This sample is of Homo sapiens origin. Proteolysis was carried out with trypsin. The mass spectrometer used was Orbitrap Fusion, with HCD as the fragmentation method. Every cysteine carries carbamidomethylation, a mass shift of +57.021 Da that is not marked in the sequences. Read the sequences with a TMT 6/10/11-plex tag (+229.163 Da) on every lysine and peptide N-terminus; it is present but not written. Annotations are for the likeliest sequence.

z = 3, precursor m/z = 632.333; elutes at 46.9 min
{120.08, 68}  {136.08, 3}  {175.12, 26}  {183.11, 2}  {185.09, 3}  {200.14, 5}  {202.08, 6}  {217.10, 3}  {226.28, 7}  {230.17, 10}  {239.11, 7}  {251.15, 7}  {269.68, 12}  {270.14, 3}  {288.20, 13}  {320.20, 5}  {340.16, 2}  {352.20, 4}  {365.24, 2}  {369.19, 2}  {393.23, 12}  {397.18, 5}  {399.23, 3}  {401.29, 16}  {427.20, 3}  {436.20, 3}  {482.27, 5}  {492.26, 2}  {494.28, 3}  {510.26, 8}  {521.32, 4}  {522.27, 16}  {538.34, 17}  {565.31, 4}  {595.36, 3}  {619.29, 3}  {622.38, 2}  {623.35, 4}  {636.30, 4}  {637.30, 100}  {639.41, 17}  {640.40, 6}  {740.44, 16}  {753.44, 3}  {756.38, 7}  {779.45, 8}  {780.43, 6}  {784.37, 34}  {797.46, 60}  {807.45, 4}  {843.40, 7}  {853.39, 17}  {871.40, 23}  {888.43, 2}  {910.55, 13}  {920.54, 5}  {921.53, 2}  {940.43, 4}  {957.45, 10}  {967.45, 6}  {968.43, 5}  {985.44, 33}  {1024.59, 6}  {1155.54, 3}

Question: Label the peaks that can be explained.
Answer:
- 175.12: y1 +R
- 288.20: y2 +L
- 401.29: y3 +L
- 538.34: y4 +H
- 269.68: y4++
- 320.20: y5++ +T
- 740.44: y6 +T
- 797.46: y7 +G
- 399.23: y7++
- 910.55: y8 +L
- 1024.59: y9 +N
- 393.23: b1 +Y
- 522.27: b2 +E
- 637.30: b3 +D
- 784.37: b4 +F
- 871.40: b5 +S
- 985.44: b6 +N
- 1155.54: b8 +LG
- 521.32: y4-NH3
- 779.45: y7-H2O
- 780.43: y7-NH3
- 619.29: b3-H2O
- 853.39: b5-H2O
- 968.43: b6-NH3
- 365.24: a1
- 494.28: a2
- 756.38: a4
- 843.40: a5
- 957.45: a6
- 202.08: int(SN)
- 239.11: int(TH)
- 251.15: int(HL)
- 340.16: int(TTH)
- 352.20: int(THL)
- 397.18: int(GTTH)
- 120.08: imm F
- 136.08: imm Y
- 230.17: intact tag

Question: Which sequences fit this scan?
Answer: YEDFSNLGTTHLLR [99%]

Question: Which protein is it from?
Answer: Cytochrome b-c1 complex subunit 2, mitochondrial (UQCRC2, P22695), residues 71 to 84.

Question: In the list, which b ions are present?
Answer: b1, b2, b3, b4, b5, b6 and b8.